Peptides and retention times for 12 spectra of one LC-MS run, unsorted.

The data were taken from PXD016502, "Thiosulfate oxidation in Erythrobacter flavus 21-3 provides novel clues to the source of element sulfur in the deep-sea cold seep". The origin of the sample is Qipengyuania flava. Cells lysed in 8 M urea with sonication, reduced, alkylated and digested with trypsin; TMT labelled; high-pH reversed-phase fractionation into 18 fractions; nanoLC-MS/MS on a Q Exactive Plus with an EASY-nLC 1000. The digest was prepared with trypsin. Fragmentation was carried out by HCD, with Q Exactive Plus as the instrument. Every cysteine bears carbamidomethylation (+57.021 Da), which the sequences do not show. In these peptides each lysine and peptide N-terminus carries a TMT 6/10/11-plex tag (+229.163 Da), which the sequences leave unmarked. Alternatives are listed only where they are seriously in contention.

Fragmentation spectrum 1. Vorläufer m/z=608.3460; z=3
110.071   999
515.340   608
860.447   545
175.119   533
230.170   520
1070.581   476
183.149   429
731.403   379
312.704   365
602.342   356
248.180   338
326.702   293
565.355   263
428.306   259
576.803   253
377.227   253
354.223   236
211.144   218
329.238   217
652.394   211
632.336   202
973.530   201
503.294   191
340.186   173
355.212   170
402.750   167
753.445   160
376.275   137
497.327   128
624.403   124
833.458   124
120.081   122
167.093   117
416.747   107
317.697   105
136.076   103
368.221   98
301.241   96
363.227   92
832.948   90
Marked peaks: [(110.071, "H immonium"), (175.119, "y1"), (183.149, "PI-CO internal"), (211.144, "PI internal"), (230.170, "tag ion"), (301.241, "a1"), (317.697, "b4-H2O^2+"), (326.702, "b4^2+"), (329.238, "b1"), (340.186, "PIE internal"), (368.221, "b5-H2O^2+"), (377.227, "b5^2+"), (416.747, "b6-H2O^2+"), (428.306, "b2"), (497.327, "b3-H2O"), (503.294, "y4"), (515.340, "b3"), (602.342, "precursor-H2O^3+"), (624.403, "a4"), (632.336, "y5"), (652.394, "b4"), (731.403, "y6"), (753.445, "b5"), (860.447, "y7"), (973.530, "y8"), (1070.581, "y9")]
Matches: {"VVSHTPIEVESLQR": 0.99}
RT (min): 17.3

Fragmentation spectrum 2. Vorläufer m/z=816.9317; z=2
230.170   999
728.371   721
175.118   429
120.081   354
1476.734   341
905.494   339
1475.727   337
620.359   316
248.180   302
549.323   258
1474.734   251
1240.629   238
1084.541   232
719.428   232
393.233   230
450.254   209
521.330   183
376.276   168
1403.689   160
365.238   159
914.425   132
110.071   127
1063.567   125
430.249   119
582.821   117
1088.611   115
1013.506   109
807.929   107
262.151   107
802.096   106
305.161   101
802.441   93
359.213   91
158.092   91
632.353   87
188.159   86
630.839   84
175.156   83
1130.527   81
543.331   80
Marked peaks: [(120.081, "F immonium"), (158.092, "y1-NH3"), (175.118, "y1"), (230.170, "tag ion"), (305.161, "y2-NH3"), (365.238, "a1"), (393.233, "b1"), (450.254, "b2"), (521.330, "a3"), (549.323, "b3"), (620.359, "b4"), (719.428, "b5"), (728.371, "y6"), (807.929, "precursor-H2O^2+"), (905.494, "b7"), (1013.506, "y9"), (1063.567, "b9"), (1084.541, "y10"), (1240.629, "y12")]
Matches: {"YGVAVADSAFTFR": 0.99}
RT (min): 26.7

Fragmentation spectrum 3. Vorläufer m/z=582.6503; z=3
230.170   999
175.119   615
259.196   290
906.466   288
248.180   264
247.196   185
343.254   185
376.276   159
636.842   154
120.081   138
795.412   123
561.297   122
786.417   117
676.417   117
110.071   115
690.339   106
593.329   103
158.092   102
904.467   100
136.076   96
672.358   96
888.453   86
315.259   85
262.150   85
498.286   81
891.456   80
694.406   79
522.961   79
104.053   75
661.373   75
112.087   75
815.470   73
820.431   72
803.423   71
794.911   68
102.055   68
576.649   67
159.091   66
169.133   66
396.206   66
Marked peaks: [(102.055, "E immonium"), (104.053, "M immonium"), (112.087, "R-NH3 immonium"), (158.092, "y1-NH3"), (175.119, "y1"), (230.170, "tag ion"), (498.286, "b2-NH3"), (561.297, "y5"), (576.649, "precursor-H2O^3+"), (593.329, "b8^2+"), (636.842, "b9^2+"), (672.358, "b10^2+"), (690.339, "y6"), (694.406, "b4-NH3"), (786.417, "b12^2+"), (803.423, "y7"), (904.467, "y8")]
Matches: {"ERPVMTLESALDR": 0.99}
RT (min): 21.3

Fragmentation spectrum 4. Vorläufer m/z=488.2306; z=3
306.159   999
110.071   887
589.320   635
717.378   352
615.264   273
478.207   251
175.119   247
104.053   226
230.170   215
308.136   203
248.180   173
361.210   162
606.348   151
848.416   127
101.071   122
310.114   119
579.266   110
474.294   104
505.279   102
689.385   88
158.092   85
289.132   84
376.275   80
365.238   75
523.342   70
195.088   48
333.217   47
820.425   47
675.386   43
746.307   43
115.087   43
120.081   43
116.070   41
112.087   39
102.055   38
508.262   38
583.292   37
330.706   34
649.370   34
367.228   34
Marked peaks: [(101.071, "Q immonium"), (104.053, "M immonium"), (110.071, "H immonium"), (112.087, "R-NH3 immonium"), (158.092, "y1-NH3"), (175.119, "y1"), (195.088, "HG internal"), (230.170, "tag ion"), (289.132, "y2-NH3"), (306.159, "y2"), (308.136, "y5^2+"), (310.114, "HGD internal"), (333.217, "a1"), (361.210, "b1"), (474.294, "b2"), (478.207, "y4"), (579.266, "b8^2+"), (589.320, "b3"), (615.264, "y5"), (689.385, "a4"), (717.378, "b4"), (746.307, "y6"), (820.425, "a5"), (848.416, "b5")]
Matches: {"MLDQMHGDMR": 0.99}
RT (min): 15.6

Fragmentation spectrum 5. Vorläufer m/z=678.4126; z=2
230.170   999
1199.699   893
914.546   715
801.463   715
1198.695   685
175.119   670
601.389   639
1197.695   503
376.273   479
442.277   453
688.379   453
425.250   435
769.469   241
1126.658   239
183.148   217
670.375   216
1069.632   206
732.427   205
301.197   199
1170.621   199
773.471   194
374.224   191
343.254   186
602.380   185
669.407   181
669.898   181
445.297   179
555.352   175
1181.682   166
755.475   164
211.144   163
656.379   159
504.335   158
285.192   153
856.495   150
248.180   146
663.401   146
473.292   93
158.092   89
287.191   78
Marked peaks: [(158.092, "y1-NH3"), (175.119, "y1"), (183.148, "LP-CO internal"), (211.144, "LP internal"), (230.170, "tag ion"), (287.191, "b1"), (374.224, "b2"), (425.250, "y4-NH3"), (442.277, "y4"), (445.297, "a3"), (473.292, "b3"), (555.352, "y5"), (669.407, "precursor-H2O^2+"), (669.898, "precursor-NH3^2+"), (670.375, "b5-H2O"), (688.379, "b5"), (755.475, "y7"), (773.471, "a6"), (801.463, "b6"), (914.546, "b7"), (1069.632, "y10")]
Matches: {"GSVQSLLPLGR": 0.99}
RT (min): 24.2

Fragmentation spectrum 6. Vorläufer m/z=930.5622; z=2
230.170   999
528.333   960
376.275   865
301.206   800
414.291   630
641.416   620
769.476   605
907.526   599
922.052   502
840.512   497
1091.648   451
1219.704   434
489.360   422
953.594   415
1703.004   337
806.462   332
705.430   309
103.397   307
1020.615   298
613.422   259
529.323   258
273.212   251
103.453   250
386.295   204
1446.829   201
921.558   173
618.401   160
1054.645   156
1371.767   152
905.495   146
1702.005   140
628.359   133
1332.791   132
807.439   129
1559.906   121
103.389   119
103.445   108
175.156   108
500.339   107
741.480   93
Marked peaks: [(230.170, "tag ion"), (273.212, "a1"), (301.206, "b1"), (376.275, "y1"), (386.295, "a2"), (414.291, "b2"), (489.360, "y2"), (500.339, "a3"), (528.333, "b3"), (613.422, "a4"), (618.401, "y3"), (641.416, "b4"), (705.430, "y4"), (741.480, "a5"), (769.476, "b5"), (840.512, "b6"), (907.526, "y6"), (921.558, "precursor-H2O^2+"), (922.052, "precursor-NH3^2+"), (953.594, "b7"), (1020.615, "y7"), (1054.645, "b8"), (1091.648, "y8"), (1219.704, "y9"), (1332.791, "y10"), (1371.767, "b11"), (1446.829, "y11"), (1559.906, "y12")]
Matches: {"AINIQAITTSEIK": 0.99}
RT (min): 26.4

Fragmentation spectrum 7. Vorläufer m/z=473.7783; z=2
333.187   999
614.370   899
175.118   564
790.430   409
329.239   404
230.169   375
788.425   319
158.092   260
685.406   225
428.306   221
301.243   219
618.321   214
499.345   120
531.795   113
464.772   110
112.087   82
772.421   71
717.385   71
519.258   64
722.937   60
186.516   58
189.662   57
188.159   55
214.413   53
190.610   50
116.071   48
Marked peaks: [(112.087, "R-NH3 immonium"), (158.092, "y1-NH3"), (175.118, "y1"), (230.169, "tag ion"), (301.243, "a1"), (329.239, "b1"), (333.187, "y3"), (428.306, "b2"), (464.772, "precursor-H2O^2+"), (499.345, "b3"), (519.258, "y5"), (614.370, "b4"), (618.321, "y6"), (685.406, "b5")]
Matches: {"VVADASR": 0.99}
RT (min): 8.5

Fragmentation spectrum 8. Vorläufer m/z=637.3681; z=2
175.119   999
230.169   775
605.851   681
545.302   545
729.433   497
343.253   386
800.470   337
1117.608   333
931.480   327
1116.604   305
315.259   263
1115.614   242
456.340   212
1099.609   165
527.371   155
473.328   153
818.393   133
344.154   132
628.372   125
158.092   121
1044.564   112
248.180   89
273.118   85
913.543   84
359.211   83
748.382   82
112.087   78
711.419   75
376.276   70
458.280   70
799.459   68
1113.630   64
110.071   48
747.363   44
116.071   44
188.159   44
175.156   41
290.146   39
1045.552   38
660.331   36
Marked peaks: [(112.087, "R-NH3 immonium"), (158.092, "y1-NH3"), (175.119, "y1"), (230.169, "tag ion"), (273.118, "y2-NH3"), (290.146, "y2"), (315.259, "a1"), (343.253, "b1"), (344.154, "y3-NH3"), (456.340, "b2"), (527.371, "b3"), (545.302, "y5"), (628.372, "precursor-H2O^2+"), (660.331, "y6"), (711.419, "b5-H2O"), (729.433, "b5"), (747.363, "y7"), (800.470, "b6"), (818.393, "y8"), (913.543, "b7"), (931.480, "y9"), (1099.609, "b9")]
Matches: {"ILASDAIADR": 0.99}
RT (min): 19.0

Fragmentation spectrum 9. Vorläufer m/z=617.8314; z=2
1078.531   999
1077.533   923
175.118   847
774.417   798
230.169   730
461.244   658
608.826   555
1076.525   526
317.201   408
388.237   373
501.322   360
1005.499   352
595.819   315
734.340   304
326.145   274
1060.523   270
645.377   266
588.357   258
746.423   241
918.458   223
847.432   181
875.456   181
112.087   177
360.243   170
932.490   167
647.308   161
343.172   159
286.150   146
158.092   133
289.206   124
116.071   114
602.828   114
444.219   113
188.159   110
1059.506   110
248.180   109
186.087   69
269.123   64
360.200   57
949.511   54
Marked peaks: [(112.087, "R-NH3 immonium"), (158.092, "y1-NH3"), (175.118, "y1"), (186.087, "GQ internal"), (230.169, "tag ion"), (286.150, "y2-NH3"), (289.206, "a1"), (317.201, "b1"), (343.172, "y3-NH3"), (360.200, "y3"), (360.243, "a2"), (388.237, "b2"), (444.219, "y4-NH3"), (461.244, "y4"), (501.322, "b3"), (588.357, "b4"), (608.826, "precursor-H2O^2+"), (645.377, "b5"), (647.308, "y6"), (734.340, "y7"), (746.423, "a6"), (774.417, "b6"), (847.432, "y8"), (875.456, "b7"), (918.458, "y9"), (932.490, "b8")]
Matches: {"SALSGETGQR": 0.99}
RT (min): 8.6

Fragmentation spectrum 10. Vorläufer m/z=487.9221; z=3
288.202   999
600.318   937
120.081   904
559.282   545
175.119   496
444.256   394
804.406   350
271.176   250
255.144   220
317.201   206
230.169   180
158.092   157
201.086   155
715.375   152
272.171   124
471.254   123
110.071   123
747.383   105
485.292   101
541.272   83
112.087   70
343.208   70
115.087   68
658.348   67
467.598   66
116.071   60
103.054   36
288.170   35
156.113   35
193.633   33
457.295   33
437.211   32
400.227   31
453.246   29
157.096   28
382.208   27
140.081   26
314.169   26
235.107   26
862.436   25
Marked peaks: [(112.087, "R-NH3 immonium"), (120.081, "F immonium"), (157.096, "GV internal"), (158.092, "y1-NH3"), (175.119, "y1"), (230.169, "tag ion"), (255.144, "y2-NH3"), (272.171, "y2"), (317.201, "b1"), (343.208, "y3"), (444.256, "y4"), (457.295, "a3"), (485.292, "b3"), (541.272, "y5-H2O"), (559.282, "y5"), (600.318, "b4"), (658.348, "y6"), (715.375, "y7"), (747.383, "b5"), (804.406, "b6"), (862.436, "y8")]
Matches: {"SPADFGVDTAPR": 0.99}
RT (min): 17.4

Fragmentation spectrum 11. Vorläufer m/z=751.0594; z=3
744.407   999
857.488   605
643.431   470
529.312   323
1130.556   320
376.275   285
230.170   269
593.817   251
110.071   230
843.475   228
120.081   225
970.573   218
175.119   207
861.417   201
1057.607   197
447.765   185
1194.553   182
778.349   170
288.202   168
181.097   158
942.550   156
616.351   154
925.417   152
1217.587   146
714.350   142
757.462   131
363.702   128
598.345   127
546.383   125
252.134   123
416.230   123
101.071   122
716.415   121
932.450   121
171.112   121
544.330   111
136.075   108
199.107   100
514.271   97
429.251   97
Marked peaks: [(101.071, "Q immonium"), (120.081, "F immonium"), (171.112, "PT-CO internal"), (175.119, "y1"), (181.097, "PT-H2O internal"), (199.107, "PT internal"), (230.170, "tag ion"), (416.230, "b2"), (514.271, "y4-CH4SO"), (529.312, "b3"), (616.351, "b4"), (714.350, "y6-CH4SO"), (716.415, "a5"), (744.407, "b5"), (778.349, "y6"), (857.488, "b6"), (861.417, "y7-CH4SO"), (925.417, "y7"), (932.450, "y8-CH4SO"), (970.573, "b7"), (1057.607, "b8"), (1130.556, "y10-CH4SO"), (1194.553, "y10"), (1217.587, "y11-CH4SO")]
Matches: {"GELSQLLSPTAFAEM(ox)QQR": 0.99}
RT (min): 28.4

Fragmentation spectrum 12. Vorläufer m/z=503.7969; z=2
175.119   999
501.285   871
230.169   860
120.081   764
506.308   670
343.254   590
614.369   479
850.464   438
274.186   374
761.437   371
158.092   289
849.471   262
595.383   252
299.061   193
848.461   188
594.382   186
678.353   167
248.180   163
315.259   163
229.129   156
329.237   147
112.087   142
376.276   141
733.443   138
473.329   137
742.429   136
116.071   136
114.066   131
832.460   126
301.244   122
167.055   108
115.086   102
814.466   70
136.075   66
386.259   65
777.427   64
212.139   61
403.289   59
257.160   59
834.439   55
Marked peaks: [(112.087, "R-NH3 immonium"), (120.081, "F immonium"), (158.092, "y1-NH3"), (175.119, "y1"), (229.129, "y2-NH3"), (230.169, "tag ion"), (301.244, "a1"), (329.237, "b1"), (386.259, "b2"), (501.285, "b3"), (506.308, "y4"), (614.369, "b4"), (678.353, "y6"), (733.443, "a5"), (761.437, "b5"), (814.466, "b6-H2O")]
Matches: {"VGDLFAR": 0.99}
RT (min): 22.1